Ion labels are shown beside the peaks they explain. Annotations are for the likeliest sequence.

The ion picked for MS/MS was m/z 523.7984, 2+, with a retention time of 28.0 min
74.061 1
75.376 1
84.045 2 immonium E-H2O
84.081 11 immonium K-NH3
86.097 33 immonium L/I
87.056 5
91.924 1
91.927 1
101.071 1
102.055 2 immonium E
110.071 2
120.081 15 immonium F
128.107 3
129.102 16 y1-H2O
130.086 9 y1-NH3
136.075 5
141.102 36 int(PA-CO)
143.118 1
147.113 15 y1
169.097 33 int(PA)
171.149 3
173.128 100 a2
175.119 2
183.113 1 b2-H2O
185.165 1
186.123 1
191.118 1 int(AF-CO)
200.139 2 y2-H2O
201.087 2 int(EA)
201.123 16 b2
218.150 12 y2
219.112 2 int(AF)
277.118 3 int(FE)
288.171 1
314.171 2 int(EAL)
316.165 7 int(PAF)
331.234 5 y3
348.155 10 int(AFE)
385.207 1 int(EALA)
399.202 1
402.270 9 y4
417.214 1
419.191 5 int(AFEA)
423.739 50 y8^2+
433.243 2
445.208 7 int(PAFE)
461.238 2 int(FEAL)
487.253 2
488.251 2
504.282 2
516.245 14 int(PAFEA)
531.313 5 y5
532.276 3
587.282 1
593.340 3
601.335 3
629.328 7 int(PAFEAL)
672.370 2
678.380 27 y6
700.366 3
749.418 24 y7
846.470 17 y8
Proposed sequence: SLPAFEALAK (99%)
Chemical formula: C49H79N11O14
Mass error: +1.4 ppm
Bonds covered: 8 of 9
From protein: Aminotransferase (Cthe_0580, A3DCY7)
Taxon: Acetivibrio thermocellus
Neutral mass: 1045.582 Da

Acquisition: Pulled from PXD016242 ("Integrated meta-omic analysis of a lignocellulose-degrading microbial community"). Sample details: organism: SEM1b microbial consortium (Ruminiclostridium thermocellum, Coprothermobacter proteolyticus, Methanothermobacter thermautotrophicus and others); material: cells from culture; medium: spruce cellulose medium; time: 13 h. Enzyme used for proteolysis: trypsin. Instrument: Q Exactive, HCD.